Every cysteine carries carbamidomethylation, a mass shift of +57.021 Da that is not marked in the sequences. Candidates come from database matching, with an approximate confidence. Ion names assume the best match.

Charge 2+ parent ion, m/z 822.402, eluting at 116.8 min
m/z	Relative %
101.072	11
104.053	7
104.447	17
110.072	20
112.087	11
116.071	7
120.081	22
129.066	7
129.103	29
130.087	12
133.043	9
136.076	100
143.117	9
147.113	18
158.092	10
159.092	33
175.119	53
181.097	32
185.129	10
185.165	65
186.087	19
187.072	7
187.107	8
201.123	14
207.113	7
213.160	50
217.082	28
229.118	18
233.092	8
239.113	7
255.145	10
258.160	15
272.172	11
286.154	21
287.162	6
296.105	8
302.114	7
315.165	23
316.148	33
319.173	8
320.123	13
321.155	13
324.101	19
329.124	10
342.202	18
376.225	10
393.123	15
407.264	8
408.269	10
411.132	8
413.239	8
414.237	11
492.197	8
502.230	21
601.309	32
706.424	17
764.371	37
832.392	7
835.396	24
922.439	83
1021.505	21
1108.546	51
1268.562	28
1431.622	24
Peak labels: y1 = 175.119, y2 = 272.172, y6 = 601.309, y7 = 764.371, y8 = 835.396, y9 = 922.439, y10 = 1021.505, y11 = 1108.546, y12 = 1268.562, y13 = 1431.622, b2 = 213.160, b3 = 376.225, y1-NH3 = 158.092, y2-NH3 = 255.145, a2 = 185.165, internal GQ = 186.087, internal SV = 187.107, internal YC-CO = 296.105, internal YC = 324.101, internal YCS-H2O = 393.123, internal YCS = 411.132, imm Q = 101.072, imm R-NH3 = 112.087, imm C(cam) = 133.043, imm Y = 136.076
Leading candidate: LVYCSVSAYGQSGPR
Conf.: probable
Elemental formula: C71H110N20O23S
Theoretical neutral mass: 1642.7773 Da
Explained intensity: 56%
Cleavages seen: 10 of 14
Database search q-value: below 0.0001
Measured neutral mass: 1642.789 Da
Residues the ladder does not order: L1-V2, G10-G13

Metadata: The sample originates from Bordetella bronchiseptica. Sample details: material: cells; medium: Stainer-Scholte medium. Enzyme used for proteolysis: trypsin. MS used: Q Exactive.